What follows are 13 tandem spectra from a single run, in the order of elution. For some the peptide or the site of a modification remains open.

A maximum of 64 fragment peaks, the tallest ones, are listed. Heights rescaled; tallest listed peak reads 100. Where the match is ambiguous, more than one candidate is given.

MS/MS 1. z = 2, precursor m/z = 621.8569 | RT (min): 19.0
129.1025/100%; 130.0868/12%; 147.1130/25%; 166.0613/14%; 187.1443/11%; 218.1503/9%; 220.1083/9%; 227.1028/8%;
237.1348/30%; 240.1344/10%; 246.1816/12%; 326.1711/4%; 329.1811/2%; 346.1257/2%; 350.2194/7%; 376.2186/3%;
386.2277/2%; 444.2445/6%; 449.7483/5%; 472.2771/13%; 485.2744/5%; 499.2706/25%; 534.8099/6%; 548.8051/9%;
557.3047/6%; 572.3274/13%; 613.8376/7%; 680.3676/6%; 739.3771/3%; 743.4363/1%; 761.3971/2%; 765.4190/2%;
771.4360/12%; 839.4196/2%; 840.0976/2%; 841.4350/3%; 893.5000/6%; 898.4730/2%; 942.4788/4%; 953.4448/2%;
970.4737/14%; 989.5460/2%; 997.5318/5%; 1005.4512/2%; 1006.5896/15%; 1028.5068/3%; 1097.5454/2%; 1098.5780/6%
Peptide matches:
#1 VHLQRHPEVK (prob. 99%)
Calculated mass: 1241.6993 Da; Error: -0.0 ppm
What each peak is: y1-H2O at 129.1025, b2 at 237.1348, y1 at 147.1130, b8²⁺ at 499.2706, y8 at 1006.5896, y9²⁺ at 572.3274, y4 at 472.2771, b6 at 771.4360, y1-NH3 at 130.0868, y2 at 246.1816, b9²⁺ at 548.8051, int. PE at 227.1028, b3 at 350.2194, y7 at 893.5000, b8 at 997.5318, int. PEV at 326.1711, y8-NH3 at 989.5460

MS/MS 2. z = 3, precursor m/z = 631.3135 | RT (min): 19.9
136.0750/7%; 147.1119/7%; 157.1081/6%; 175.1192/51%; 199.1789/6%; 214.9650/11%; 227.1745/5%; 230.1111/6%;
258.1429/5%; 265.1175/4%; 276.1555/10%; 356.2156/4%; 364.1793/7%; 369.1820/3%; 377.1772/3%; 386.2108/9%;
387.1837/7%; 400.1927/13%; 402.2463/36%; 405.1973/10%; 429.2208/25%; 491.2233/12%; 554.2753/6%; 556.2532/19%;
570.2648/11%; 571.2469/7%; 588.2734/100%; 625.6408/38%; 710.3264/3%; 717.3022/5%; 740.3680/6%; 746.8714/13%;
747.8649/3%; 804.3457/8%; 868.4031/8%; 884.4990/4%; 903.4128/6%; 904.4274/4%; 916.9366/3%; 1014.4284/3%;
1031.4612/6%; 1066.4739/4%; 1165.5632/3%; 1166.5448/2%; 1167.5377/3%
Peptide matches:
#1 RQDNGRVYYVNHNTR (prob. 90%)
Calculated mass: 1890.9197 Da; Error: -0.6 ppm
What each peak is: y1 at 175.1192, prec-NH3³⁺ at 625.6408, y12²⁺ at 746.8714, b3 at 400.1927, b7-NH3²⁺ at 405.1973, y14²⁺ at 868.4031, b6²⁺ at 364.1793, b5 at 571.2469, imm. Y at 136.0750, y1-H2O at 157.1081, y6 at 740.3680, int. YVN at 377.1772, y9 at 1165.5632, b6-NH3 at 710.3264

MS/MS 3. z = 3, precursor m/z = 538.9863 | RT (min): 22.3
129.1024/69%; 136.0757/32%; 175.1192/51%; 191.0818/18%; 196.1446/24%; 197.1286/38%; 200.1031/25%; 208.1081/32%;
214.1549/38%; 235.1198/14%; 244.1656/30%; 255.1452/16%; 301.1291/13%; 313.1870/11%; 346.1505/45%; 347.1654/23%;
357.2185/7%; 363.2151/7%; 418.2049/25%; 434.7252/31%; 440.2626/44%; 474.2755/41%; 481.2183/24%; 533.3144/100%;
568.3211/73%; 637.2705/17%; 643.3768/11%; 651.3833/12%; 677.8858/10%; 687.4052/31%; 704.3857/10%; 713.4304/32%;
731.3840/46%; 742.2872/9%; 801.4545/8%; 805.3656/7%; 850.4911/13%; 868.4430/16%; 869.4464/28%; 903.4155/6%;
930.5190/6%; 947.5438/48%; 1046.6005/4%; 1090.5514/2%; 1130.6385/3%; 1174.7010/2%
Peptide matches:
#1 QLAQKVPHKLNNPK (prob. 99%)
Calculated mass: 1613.9366 Da; Error: +0.3 ppm
What each peak is: prec-NH3³⁺ at 533.3144, y1-H2O at 129.1024, y8 at 947.5438, y8²⁺ at 474.2755, a2 at 214.1549, y6 at 713.4304, y12²⁺ at 687.4052, y2 at 244.1656, y7 at 850.4911, b6-NH3 at 651.3833, y11-NH3²⁺ at 643.3768, b3 at 313.1870, b12-NH3²⁺ at 677.8858, int. PHKLNN at 704.3857, y6²⁺ at 357.2185, int. PHK at 363.2151, y8-NH3 at 930.5190, y9 at 1046.6005, y10 at 1174.7010

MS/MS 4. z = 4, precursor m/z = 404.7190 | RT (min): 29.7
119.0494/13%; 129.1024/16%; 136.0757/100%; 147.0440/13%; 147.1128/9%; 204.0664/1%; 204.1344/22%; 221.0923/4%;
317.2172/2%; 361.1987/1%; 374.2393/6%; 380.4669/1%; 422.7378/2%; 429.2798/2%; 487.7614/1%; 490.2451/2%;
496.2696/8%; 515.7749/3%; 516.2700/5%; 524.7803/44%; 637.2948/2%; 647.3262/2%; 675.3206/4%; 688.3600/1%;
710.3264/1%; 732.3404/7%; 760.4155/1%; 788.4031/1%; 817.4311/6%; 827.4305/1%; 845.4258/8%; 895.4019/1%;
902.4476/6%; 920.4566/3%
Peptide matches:
#1 KDSSKELESPLTPGK (prob. 90%)
Calculated mass: 1614.8465 Da; Error: +0.3 ppm
What each peak is: y2 at 204.1344, y1-H2O at 129.1024, y1 at 147.1128, b6 at 675.3206, b7 at 788.4031, a7 at 760.4155
Likely interfering peptide: YGFREGQGLGK/3 at m/z 404.54, with b2 at 221.0923, y3 at 317.2172, y4 at 374.2393, y7 at 688.3600, b6 at 710.3264, b8 at 895.4019

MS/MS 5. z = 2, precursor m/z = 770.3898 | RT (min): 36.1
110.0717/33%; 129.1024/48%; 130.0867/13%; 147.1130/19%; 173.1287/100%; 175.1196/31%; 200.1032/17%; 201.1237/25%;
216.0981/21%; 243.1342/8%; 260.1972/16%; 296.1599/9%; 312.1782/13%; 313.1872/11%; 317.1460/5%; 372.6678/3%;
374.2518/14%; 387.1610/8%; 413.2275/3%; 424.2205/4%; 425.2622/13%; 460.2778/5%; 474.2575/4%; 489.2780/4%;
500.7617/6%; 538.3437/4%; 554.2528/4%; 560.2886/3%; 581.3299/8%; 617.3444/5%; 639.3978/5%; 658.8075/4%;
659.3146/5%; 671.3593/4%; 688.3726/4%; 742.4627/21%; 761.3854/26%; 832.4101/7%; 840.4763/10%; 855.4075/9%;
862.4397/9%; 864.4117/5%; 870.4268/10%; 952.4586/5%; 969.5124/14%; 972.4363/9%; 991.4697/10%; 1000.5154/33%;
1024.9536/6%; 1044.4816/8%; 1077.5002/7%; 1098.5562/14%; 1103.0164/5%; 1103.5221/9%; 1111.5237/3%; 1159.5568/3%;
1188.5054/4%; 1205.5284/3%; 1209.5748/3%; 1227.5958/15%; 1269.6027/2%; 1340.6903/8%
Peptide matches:
#1 QALEEENSTILHR (prob. 99%)
Calculated mass: 1538.7689 Da; Error: -2.5 ppm
What each peak is: imm. H at 110.0717, y1 at 175.1196, prec-H2O²⁺ at 761.3854, b2 at 200.1032, y10 at 1227.5958, y9 at 1098.5562, y8 at 969.5124, y3 at 425.2622, y2 at 312.1782, b3 at 313.1872, y7 at 840.4763, b3-NH3 at 296.1599, y11 at 1340.6903, y5 at 639.3978, y4 at 538.3437, b4-H2O at 424.2205

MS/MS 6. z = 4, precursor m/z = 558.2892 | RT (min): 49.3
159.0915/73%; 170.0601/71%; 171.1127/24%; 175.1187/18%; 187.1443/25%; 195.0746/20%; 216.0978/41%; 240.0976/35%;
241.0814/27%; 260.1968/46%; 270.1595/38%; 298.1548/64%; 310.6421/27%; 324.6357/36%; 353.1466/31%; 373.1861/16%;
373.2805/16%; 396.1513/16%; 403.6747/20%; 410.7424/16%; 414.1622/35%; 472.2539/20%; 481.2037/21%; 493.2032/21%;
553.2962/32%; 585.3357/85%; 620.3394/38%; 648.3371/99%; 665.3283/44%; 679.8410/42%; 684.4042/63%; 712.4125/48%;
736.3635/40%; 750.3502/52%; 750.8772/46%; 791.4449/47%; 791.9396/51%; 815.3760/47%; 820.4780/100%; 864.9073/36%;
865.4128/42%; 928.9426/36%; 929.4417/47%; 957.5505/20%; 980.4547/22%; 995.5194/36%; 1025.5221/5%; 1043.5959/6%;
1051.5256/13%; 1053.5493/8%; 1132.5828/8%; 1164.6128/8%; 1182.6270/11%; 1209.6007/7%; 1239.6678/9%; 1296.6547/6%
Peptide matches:
#1 [-17.0265]-QESSPHGTPQRPVDMVQLLK (prob. 90%)
Calculated mass: 2229.1212 Da; Error: +2.9 ppm
What each peak is: b14²⁺ at 750.3502, y14²⁺ isotope at 791.9396, y12²⁺ at 712.4125, b17²⁺ at 929.4417, y14²⁺ at 791.4449, y2 at 260.1968, b16²⁺ at 865.4128, y18²⁺ at 995.5194, b2 at 241.0814, y3²⁺ at 187.1443, y3 at 373.2805, y19-NH3²⁺ at 1051.5256

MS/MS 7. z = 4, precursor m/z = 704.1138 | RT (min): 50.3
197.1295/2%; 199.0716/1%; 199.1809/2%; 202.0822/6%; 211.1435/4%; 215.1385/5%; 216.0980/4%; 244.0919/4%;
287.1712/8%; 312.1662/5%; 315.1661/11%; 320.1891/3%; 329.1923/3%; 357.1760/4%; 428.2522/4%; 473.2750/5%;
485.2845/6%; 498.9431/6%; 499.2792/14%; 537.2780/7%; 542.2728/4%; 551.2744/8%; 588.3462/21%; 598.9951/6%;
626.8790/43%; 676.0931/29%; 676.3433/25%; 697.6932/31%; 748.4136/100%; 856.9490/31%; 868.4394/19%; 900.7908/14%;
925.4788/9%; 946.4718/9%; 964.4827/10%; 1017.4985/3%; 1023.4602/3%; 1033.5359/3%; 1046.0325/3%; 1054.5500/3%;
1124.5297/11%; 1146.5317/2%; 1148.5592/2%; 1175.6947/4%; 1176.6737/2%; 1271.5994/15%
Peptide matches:
#1 IPPRGSDGPSHESEDFPRPLVTLPGR (prob. 90%)
Calculated mass: 2812.4256 Da; Error: +0.2 ppm
What each peak is: y11²⁺ at 626.8790, y15²⁺ at 856.9490, y19³⁺ at 697.6932, y24³⁺ at 868.4394, y25³⁺ at 900.7908, b10 at 964.4827, b10-H2O at 946.4718, y16²⁺ at 925.4788, b11²⁺ at 551.2744, y3-NH3 at 312.1662, b2 at 211.1435, b11-H2O²⁺ at 542.2728, y19²⁺ at 1046.0325, y3 at 329.1923

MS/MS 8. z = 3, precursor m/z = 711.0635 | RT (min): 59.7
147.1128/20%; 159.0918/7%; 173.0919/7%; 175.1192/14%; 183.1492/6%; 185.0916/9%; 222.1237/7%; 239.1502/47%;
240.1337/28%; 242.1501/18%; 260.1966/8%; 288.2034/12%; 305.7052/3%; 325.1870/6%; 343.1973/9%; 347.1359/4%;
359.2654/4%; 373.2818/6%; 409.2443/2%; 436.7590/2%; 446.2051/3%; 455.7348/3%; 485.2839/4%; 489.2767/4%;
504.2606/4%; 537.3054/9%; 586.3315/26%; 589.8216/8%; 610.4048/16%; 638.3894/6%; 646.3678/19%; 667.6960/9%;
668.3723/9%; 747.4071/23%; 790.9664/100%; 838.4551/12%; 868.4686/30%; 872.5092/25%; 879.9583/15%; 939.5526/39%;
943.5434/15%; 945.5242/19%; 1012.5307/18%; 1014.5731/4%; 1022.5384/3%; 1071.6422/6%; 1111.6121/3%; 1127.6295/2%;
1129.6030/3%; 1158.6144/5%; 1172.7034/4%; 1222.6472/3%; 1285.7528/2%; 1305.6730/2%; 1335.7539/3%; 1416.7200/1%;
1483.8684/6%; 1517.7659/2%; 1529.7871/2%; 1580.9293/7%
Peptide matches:
#1 LQTLKELFPQRSDSDLLK (prob. 90%)
Calculated mass: 2130.1685 Da; Error: +0.1 ppm
What each peak is: y1 at 147.1128, y16²⁺ at 945.5242, b2 at 242.1501, b15²⁺ at 879.9583, y14²⁺ at 838.4551, b3 at 343.1973, y2 at 260.1966, y3 at 373.2818, b3-H2O at 325.1870, y10 at 1158.6144, y11 at 1305.6730, y13-H2O at 1529.7871

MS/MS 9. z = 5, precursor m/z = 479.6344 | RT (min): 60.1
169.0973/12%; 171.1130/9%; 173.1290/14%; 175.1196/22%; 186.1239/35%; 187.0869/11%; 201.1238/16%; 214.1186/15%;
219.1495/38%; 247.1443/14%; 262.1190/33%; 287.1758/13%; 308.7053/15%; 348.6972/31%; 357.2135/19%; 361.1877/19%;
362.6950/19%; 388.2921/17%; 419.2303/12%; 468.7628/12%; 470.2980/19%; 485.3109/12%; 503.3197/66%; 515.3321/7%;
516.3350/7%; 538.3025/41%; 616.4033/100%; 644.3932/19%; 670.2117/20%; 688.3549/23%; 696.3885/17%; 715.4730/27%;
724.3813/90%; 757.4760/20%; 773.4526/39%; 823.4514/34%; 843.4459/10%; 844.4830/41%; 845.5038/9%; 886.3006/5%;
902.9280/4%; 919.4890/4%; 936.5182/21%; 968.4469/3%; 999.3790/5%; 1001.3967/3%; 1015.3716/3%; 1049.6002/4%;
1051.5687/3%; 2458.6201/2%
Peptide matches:
#1 M[+15.9949]NCDRVFNVFCLYGNVEKVK (prob. 60%)
What each peak is: y4 at 503.3197, y7 at 773.4526, y8 at 936.5182, y4-H2O at 485.3109, y8²⁺ at 468.7628, y9 at 1049.6002, y8-NH3 at 919.4890

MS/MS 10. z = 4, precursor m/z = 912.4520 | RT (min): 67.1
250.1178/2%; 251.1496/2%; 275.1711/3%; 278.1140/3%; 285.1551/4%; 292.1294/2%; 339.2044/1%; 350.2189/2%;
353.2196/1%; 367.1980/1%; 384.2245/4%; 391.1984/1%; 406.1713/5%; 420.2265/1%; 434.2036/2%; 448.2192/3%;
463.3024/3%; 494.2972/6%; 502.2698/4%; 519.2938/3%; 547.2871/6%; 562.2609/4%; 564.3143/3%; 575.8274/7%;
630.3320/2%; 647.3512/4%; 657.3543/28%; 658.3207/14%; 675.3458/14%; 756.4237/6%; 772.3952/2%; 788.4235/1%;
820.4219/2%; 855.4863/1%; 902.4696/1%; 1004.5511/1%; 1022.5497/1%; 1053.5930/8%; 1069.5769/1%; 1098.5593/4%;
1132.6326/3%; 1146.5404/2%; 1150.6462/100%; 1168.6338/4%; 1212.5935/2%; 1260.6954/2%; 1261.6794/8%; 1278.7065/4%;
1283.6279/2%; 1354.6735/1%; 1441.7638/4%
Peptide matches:
#1 HLVLPIALNKEGDEVGAGITDDNEDENSANQIAGK (prob. 60%)
What each peak is: b4 at 463.3024, y3 at 275.1711, b2 at 251.1496, b3 at 350.2189, y11 at 1146.5404, y9 at 902.4696, y8 at 788.4235

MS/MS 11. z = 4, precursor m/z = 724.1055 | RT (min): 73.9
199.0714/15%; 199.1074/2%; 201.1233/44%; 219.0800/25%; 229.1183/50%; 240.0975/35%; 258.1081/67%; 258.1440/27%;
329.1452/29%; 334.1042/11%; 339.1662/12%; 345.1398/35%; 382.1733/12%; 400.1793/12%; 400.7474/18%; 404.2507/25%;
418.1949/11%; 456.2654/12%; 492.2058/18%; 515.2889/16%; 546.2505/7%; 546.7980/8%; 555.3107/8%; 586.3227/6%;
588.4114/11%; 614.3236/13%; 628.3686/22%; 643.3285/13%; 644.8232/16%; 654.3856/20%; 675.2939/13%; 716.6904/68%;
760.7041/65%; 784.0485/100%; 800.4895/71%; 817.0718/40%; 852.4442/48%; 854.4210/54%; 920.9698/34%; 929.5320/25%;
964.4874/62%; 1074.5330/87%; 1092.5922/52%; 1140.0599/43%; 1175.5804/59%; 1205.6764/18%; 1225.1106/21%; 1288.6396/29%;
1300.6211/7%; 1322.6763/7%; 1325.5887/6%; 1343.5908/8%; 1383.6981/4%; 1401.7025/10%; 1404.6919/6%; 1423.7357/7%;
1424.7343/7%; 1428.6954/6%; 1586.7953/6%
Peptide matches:
#1 IDMSLDDFQNKYTMVYEPDKTLVK (prob. 90%)
Calculated mass: 2892.3925 Da; Error: +0.1 ppm
What each peak is: y7 at 800.4895, y9 at 1092.5922, b2 at 229.1183, a2 at 201.1233, y8 at 929.5320, int. PDKTLV at 654.3856, y7²⁺ at 400.7474, b6 at 675.2939, y8-H2O²⁺ at 456.2654, int. DMS at 334.1042, y5 at 588.4114, y9²⁺ at 546.7980, int. PDKTL at 555.3107, y12 isotope at 1424.7343, y11 at 1322.6763, y12 at 1423.7357, y13 at 1586.7953

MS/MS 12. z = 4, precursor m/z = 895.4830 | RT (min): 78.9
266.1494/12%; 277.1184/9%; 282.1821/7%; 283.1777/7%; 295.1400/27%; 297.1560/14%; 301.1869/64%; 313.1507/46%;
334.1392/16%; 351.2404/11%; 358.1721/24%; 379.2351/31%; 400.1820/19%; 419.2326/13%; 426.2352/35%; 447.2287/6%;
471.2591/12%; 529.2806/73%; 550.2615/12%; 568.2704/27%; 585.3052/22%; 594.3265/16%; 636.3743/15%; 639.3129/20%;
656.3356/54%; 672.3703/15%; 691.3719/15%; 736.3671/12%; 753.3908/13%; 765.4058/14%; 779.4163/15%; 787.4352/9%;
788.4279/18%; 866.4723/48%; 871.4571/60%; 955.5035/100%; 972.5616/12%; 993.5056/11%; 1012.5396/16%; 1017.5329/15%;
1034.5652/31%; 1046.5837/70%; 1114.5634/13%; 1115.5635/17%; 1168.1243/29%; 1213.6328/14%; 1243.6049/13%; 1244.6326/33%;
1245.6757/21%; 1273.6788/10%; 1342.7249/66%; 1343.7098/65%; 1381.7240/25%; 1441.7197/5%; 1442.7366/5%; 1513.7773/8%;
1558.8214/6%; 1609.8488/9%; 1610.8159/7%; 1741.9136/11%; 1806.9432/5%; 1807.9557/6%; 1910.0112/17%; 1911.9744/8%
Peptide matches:
#1 TQQLNAPIPAPLPSQLPAPSSQPAQPALHVPMPGK (prob. 99%)
Calculated mass: 3577.9079 Da; Error: -1.4 ppm
What each peak is: y19²⁺ at 955.5035, y5 at 529.2806, y10 at 1046.5837, y13 at 1342.7249, y3 at 301.1869, y17²⁺ at 871.4571, b6 at 656.3356, b8 at 866.4723, int. PSQ at 313.1507, int. LPSQ at 426.2352, b10 at 1034.5652, int. APIP at 379.2351, y23²⁺ at 1168.1243, b5-NH3 at 568.2704, int. PSQ-H2O at 295.1400, b3 at 358.1721, b5 at 585.3052, y12 at 1245.6757, b6-NH3 at 639.3129, int. PSSQ at 400.1820, y19 at 1910.0112, int. PSQLPA at 594.3265, int. PLPSQL at 636.3743, y15²⁺ at 779.4163, b10-NH3 at 1017.5329, int. QPA at 297.1560, y7 at 765.4058, b7 at 753.3908, int. PAP at 266.1494, b7-NH3 at 736.3671, b4 at 471.2591, y17 at 1741.9136, int. API at 282.1821, y3-H2O at 283.1777

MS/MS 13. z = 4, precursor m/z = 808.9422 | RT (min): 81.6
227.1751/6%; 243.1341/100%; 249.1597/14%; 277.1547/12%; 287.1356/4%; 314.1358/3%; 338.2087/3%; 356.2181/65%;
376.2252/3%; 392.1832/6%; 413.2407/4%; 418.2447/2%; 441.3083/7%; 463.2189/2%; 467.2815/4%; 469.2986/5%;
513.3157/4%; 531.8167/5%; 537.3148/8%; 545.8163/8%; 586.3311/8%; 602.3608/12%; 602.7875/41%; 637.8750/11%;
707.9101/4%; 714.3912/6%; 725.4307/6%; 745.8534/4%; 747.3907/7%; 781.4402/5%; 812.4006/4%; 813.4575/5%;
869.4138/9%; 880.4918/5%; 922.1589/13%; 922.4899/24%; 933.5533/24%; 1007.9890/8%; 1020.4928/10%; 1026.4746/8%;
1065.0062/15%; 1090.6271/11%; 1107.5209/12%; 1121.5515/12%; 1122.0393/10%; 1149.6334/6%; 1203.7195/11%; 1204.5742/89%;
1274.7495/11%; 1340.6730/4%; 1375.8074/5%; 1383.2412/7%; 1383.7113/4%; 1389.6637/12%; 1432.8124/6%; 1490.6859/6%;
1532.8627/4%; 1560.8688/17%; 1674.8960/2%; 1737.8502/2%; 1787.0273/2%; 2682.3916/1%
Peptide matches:
#1 LELLPDTLLRPSPLLATGQPSGSEDLTKDR (prob. 90%)
Calculated mass: 3231.7351 Da; Error: +1.4 ppm
What each peak is: b2 at 243.1341, y11 at 1204.5742, b3 at 356.2181, y11²⁺ at 602.7875, y26³⁺ isotope at 922.4899, y26³⁺ at 922.1589, y10 at 1107.5209, y13 at 1389.6637, y9 at 1020.4928, y6 at 747.3907, a4 at 441.3083, y14 at 1490.6859, int. LL at 227.1751, b4 at 469.2986, int. TGQ at 287.1356, y14²⁺ at 745.8534, b3-H2O at 338.2087, int. PDT at 314.1358, y3 at 418.2447

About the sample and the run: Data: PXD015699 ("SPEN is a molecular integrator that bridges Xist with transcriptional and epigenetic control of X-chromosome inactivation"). Organism: Mus musculus. Experimental condition: material: nuclear extract; extract: GFP-trap immunoprecipitate. enzyme=trypsin. Setup: Q Exactive HF-X, HCD.